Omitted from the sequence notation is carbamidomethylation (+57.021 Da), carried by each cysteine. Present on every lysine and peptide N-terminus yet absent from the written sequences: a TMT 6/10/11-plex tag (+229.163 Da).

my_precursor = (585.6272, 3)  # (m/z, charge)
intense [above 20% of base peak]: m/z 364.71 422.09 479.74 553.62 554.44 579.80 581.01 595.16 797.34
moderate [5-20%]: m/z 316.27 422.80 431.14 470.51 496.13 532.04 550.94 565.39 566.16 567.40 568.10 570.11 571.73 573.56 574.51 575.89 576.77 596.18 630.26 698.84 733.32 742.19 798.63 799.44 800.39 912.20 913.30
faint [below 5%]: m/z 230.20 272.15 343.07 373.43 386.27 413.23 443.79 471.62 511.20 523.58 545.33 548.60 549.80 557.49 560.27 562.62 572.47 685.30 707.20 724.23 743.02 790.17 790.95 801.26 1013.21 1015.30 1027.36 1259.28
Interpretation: LNRDDDSDVHSPR - 99%
PTMs: only the fixed ones
Molecular formula: C68[13C]4H116N23[15N]O27
Bonds covered: 9 of 12
Precursor neutral mass: 1753.860 Da
Peak labels:
272.15: y2+
496.13: y4+
595.16: y5+
797.34: y7+
912.20: y8+
343.07: b1+
364.71: b4++
422.09: b5++
479.74: b6++
1259.28: b9+
630.26: b9++
698.84: b10++
742.19: b11++
790.95: b12++
571.73: y10++ or b8-H2O++
579.80: parent-H2O+++
596.18: y5+ isotope
913.30: y8+ isotope

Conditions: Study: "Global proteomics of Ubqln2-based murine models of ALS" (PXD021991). Species listed for the study: Homo sapiens and Mus musculus. The study asks how loss or mutation of the proteasome shuttle UBQLN2, linked to familial ALS/FTD, changes the proteome of mouse neural tissue. This dataset is one TMT10-plex of hippocampus from Ubqln2 knockout and wild-type littermate male mice. It was split into 12 high-pH reversed-phase fractions, each analysed by SPS-MS3. Recorded for this sample: material: hippocampus; tmt channels: Ubqln2 knockout and wild type littermates mixed; method: TMT10-plex SPS-MS3, Orbitrap Fusion; fraction: 7. The digesting enzyme was trypsin. Dissociation method: CID. MS2 resolution: low (0.5 m/z tolerance).